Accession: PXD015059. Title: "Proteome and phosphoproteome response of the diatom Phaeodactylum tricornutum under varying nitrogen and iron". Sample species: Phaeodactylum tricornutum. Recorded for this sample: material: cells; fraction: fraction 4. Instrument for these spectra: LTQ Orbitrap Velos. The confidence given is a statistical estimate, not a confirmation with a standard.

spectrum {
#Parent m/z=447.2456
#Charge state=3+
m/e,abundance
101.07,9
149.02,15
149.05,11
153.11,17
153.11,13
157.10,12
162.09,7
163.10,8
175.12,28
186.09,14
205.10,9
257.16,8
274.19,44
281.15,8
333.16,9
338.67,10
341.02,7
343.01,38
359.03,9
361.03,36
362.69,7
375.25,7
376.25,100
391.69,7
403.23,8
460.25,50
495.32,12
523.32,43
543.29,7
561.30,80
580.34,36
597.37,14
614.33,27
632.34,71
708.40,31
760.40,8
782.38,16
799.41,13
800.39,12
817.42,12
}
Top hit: (+304.21)-AFGQATGEVR (near certain)
Mods: an iTRAQ 8-plex tag on the N-terminus | Elemental formula: C51[13C]7H94N17[15N]O18 | Monoisotopic mass: 1338.7199 Da | Matched intensity: 73% | Cleavages seen: 9 of 9 | Order taken from the database: none
Fragment matches:
101.07,imm. Q
175.12,y1
186.09,internal GQ
205.10,internal FG
257.16,y2-NH3
274.19,y2
281.15,y5^2
333.16,internal FGQ
376.25,b1
403.23,y3
460.25,y4
495.32,a2
523.32,b2
543.29,y5-H2O
561.30,y5
580.34,b3
614.33,y6-H2O
632.34,y6
708.40,b4
760.40,y7
799.41,y8-H2O
800.39,y8-NH3
817.42,y8